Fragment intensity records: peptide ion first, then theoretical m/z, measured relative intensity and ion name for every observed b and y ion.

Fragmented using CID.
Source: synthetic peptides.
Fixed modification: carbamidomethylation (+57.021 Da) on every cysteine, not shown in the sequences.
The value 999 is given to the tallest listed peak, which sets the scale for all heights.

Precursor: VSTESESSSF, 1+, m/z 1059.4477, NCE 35
417.198  91 "b4"
427.182  114 "y4"
504.230  91 "b5"
556.225  340 "y5"
633.273  726 "b6"
643.257  545 "y6"
720.305  454 "b7"
772.300  318 "y7"
807.337  568 "b8"
873.347  659 "y8"
894.369  999 "b9"
960.379  68 "y9"

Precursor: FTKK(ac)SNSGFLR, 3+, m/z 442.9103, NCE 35
175.119  70 "y1"
189.113  20 "b3++"
218.139  20 "y3++"
246.650  30 "y4++"
249.123  160 "b2"
288.203  140 "y2"
290.166  100 "y5++"
317.682  40 "b5++"
347.188  30 "y6++"
374.703  170 "b6++"
377.218  20 "b3"
390.704  30 "y7++"
418.219  210 "b7++"
435.271  250 "y3"
475.756  40 "y8++"
492.293  569 "y4"
520.264  40 "b9++"
539.804  999 "y9++"
547.324  60 "b4"
576.806  40 "b10++"
579.325  460 "y5"
590.328  639 "y10++"
634.356  30 "b5"
693.368  60 "y6"
748.399  40 "b6"
950.505  20 "y8"

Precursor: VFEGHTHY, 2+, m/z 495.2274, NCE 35
182.081  80 "y1"
247.144  380 "b2"
307.638  10 "y5++"
319.140  60 "y2"
372.159  160 "y6++"
376.187  70 "b3"
404.690  400 "b7++"
420.188  140 "y3"
433.208  30 "b4"
445.693  709 "y7++"
557.247  90 "y4"
570.267  90 "b5"
614.268  470 "y5"
671.315  30 "b6"
743.311  999 "y6"
808.374  150 "b7"
890.379  130 "y7"

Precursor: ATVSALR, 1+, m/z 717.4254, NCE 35
272.160  593 "b3"
288.203  593 "y2"
359.240  937 "y3"
430.230  999 "b5"
446.272  593 "y4"
543.314  593 "b6"
545.341  718 "y5"
646.388  250 "y6"

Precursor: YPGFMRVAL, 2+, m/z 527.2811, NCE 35
203.139  10 "y2"
261.123  80 "b2"
302.207  20 "y3"
318.145  30 "b3"
426.215  30 "b7++"
445.749  999 "y8++"
458.309  40 "y4"
461.734  330 "b8++"
465.213  60 "b4"
589.349  180 "y5"
596.254  10 "b5"
736.417  50 "y6"
752.355  20 "b6"
793.439  360 "y7"
851.423  30 "b7"
890.492  60 "y8"
922.460  30 "b8"

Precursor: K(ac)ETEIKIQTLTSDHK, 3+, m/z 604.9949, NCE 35
265.626  110 "b4++"
284.172  200 "y2"
300.155  240 "b2"
350.685  20 "y6++"
399.199  40 "y3"
401.203  100 "b3"
442.758  40 "b7++"
465.238  30 "y8++"
486.231  70 "y4"
506.787  80 "b8++"
521.780  80 "y9++"
530.246  170 "b4"
557.311  60 "b9++"
585.828  160 "y10++"
587.278  689 "y5"
613.853  20 "b10++"
642.370  180 "y11++"
643.330  170 "b5"
664.377  90 "b11++"
700.362  80 "y6"
706.891  200 "y12++"
707.893  70 "b12++"
757.415  999 "y13++"
765.406  250 "b13++"
771.425  60 "b6"
801.410  200 "y7"
821.936  120 "y14++"
833.936  160 "b14++"
884.509  50 "b7"
929.469  60 "y8"
1012.567  50 "b8"
1042.553  50 "y9"
1113.615  30 "b9"
1226.699  10 "b10"

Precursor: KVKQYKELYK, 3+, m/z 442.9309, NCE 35
147.113  77 "y1"
228.171  26 "b2"
310.176  51 "y2"
388.245  102 "b6++"
422.234  77 "y6++"
423.260  128 "y3"
486.263  51 "y7++"
509.308  77 "b8++"
550.311  384 "y8++"
552.303  179 "y4"
590.840  307 "b9++"
599.845  999 "y9++"
647.388  51 "b5"
971.520  26 "y7"

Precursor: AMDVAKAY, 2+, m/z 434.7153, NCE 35
182.081  110 "y1"
203.085  270 "b2"
253.118  60 "y2"
318.112  160 "b3"
333.676  10 "y6++"
381.213  60 "y3"
399.197  60 "y7++"
417.180  180 "b4"
452.250  310 "y4"
488.217  70 "b5"
551.319  170 "y5"
616.312  50 "b6"
666.346  999 "y6"
687.349  170 "b7"

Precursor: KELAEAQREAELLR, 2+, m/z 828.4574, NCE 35
258.145  10 "b2"
288.203  20 "y2"
371.229  20 "b3"
401.287  200 "y3"
442.266  20 "b4"
530.330  40 "y4"
543.307  200 "y9++"
571.309  40 "b5"
601.367  200 "y5"
607.828  30 "y10++"
628.318  70 "b11++"
642.346  20 "b6"
643.347  40 "y11++"
684.859  80 "b12++"
699.889  999 "y12++"
730.409  120 "y6"
741.402  70 "b13++"
764.410  160 "y13++"
770.404  40 "b7"
886.510  20 "y7"
926.505  50 "b8"
1055.548  140 "b9"
1085.606  60 "y9"
1126.585  30 "b10"
1255.628  260 "b11"
1368.712  50 "b12"
1398.770  10 "y12"
1481.796  180 "b13"

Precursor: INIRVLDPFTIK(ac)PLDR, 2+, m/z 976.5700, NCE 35
497.319  10 "b4"
500.283  20 "y4"
670.388  10 "y5"
709.472  10 "b6"
726.932  20 "b12++"
824.499  969 "b7"
832.001  10 "b14++"
863.007  30 "y14++"
1128.641  999 "y9"
1243.668  20 "y10"
1282.752  10 "b11"
1356.752  10 "y11"
1452.857  30 "b12"
1778.021  70 "b15"